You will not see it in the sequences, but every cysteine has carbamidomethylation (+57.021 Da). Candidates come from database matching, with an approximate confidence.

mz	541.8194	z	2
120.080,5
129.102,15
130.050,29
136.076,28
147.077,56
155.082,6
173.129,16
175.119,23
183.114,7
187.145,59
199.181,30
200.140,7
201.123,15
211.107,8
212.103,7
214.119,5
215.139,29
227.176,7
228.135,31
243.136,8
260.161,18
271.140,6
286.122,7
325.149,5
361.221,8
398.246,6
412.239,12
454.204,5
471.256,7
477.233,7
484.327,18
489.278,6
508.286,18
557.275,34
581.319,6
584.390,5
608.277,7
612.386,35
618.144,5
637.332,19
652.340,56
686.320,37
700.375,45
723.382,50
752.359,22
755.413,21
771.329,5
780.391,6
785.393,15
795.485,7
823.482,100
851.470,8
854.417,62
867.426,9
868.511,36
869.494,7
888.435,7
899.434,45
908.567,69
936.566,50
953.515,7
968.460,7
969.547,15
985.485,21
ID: LTLRQPNLQ
Match probability: 99%
Explained intensity: 44%; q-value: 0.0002; Protein: Succinate dehydrogenase assembly factor 2, mitochondrial (LOC113508291, A0A7E5X3N2); Position in protein: 138-146; Precursor neutral mass: 1081.624 Da; Residues the ladder does not order: P6-N7
Explained peaks: b7 (823.482) | a8 (908.567) | a2 (187.145) | y1 (147.077) | b8 (936.566) | y7 (868.511) | b5 (612.386) | b2 (215.139) | y1-NH3 (130.050) | y6 (755.413) | y2 (260.161) | b4 (484.327) | y8 (969.547) | b7 2+ (412.239) | y2-NH3 (243.136) | y7-NH3 (851.470) | y4 (471.256) | a7 (795.485) | a5 (584.390)

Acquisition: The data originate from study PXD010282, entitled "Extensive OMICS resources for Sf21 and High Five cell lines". The study's record names Spodoptera frugiperda and Trichoplusia ni. Sample conditions: strain: High Five; material: cells; extract: tryptic peptides, high pH reversed-phase prefractionated; method: MaxQuant Andromeda peak list, HCD FTMS. Digestion protease: trypsin. Processing: isotope clusters collapsed and converted to charge 1; other peaks left as measured.